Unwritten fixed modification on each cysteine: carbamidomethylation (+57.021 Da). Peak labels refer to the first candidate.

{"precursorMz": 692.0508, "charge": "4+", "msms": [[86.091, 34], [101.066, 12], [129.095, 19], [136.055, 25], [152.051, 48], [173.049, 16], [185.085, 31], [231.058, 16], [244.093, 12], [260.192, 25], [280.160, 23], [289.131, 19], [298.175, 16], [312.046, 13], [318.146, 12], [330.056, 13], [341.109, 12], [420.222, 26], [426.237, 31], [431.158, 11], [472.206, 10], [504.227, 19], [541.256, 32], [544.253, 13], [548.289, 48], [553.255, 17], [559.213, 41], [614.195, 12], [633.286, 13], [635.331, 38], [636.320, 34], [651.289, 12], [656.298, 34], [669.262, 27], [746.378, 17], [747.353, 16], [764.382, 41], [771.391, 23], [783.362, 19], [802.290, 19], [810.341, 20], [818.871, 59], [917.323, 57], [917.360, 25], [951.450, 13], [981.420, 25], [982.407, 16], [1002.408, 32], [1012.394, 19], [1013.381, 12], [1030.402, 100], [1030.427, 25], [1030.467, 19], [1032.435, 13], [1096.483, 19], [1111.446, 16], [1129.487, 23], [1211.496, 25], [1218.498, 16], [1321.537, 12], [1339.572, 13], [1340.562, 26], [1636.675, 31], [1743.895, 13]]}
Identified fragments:
* 260.192 = y2
* 420.222 = y3
* 548.289 = y5
* 635.331 = y6
* 981.420 = y9
* 1211.496 = y11
* 1636.675 = y15
* 818.871 = y15++
* 244.093 = b3
* 559.213 = b6
* 802.290 = b8
* 917.323 = b9
* 1030.402 = b10
* 1129.487 = b11
* 747.353 = y7-NH3
* 1321.537 = y12-H2O
* 810.341 = y15-NH3++
* 669.262 = b7-H2O
* 1012.394 = b10-H2O
* 1013.381 = b10-NH3
* 1111.446 = b11-H2O
* 1002.408 = a10
* 426.237 = internal PSIQ
* 472.206 = internal QDDL
Proposed sequence: DGAEDAQDDLVPSIQDDGCESGACKI (0.90)
Chemical formula: C109H173N31O49S2
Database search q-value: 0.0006
Protein match: Ribonucleoside-diphosphate reductase 1 subunit alpha (nrdA, P00452)
Protein positions: 736-761
Organism: Escherichia coli
Neutral mass: 2764.174 Da
Residues the ladder does not order: D1-A3, E4-A6, Q7-D8, P12-Q15, G18-E20, G22-A23, K25-I26

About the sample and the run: organism=Escherichia coli. Conditions of this sample: extract: phosphopeptide enrichment. The protease used was trypsin. Spectra from TripleTOF 5600.